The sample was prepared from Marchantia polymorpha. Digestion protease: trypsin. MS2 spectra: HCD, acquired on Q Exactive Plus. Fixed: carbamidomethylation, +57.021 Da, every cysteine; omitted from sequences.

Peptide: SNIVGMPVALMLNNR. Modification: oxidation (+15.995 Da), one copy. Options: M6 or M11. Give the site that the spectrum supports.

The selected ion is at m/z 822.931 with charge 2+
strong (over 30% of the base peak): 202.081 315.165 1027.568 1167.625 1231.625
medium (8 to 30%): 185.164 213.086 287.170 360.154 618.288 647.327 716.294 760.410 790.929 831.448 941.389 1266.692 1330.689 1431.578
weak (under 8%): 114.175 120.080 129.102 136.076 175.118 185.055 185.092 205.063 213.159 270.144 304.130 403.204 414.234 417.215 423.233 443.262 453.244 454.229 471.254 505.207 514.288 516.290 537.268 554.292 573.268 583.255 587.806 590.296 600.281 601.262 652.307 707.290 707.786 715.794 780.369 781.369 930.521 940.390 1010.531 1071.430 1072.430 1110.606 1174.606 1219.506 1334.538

SNIVGM[+15.9949]PVALMLNNR, modified at M6. When tested against y5 at 647.327, y7 at 831.448 and y9 at 1027.568, the placement at M6 holds and the placement at M11 does not.

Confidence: 99%
What each peak is: 175.118 (y1), 185.055 (b2-NH3), 185.164 (IV-CO internal), 202.081 (b2), 205.063 (GM[+15.9949] internal), 213.159 (IV internal), 287.170 (a3), 304.130 (VGM[+15.9949] internal), 315.165 (b3), 403.204 (y3), 414.234 (b4), 417.215 (IVGM[+15.9949] internal), 443.262 (a5), 453.244 (b5-H2O), 454.229 (b5-NH3), 471.254 (b5), 514.288 (y9^2+), 516.290 (y4), 554.292 (b6-CH4SO), 587.806 (y10^2+), 590.296 (a6), 600.281 (b6-H2O), 601.262 (b6-NH3), 618.288 (b6), 647.327 (y5), 760.410 (y6), 790.929 (p-CH4SO^2+), 831.448 (y7), 930.521 (y8), 1027.568 (y9), 1110.606 (y10-CH4SO), 1167.625 (y11-CH4SO), 1174.606 (y10), 1231.625 (y11), 1266.692 (y12-CH4SO), 1330.689 (y12)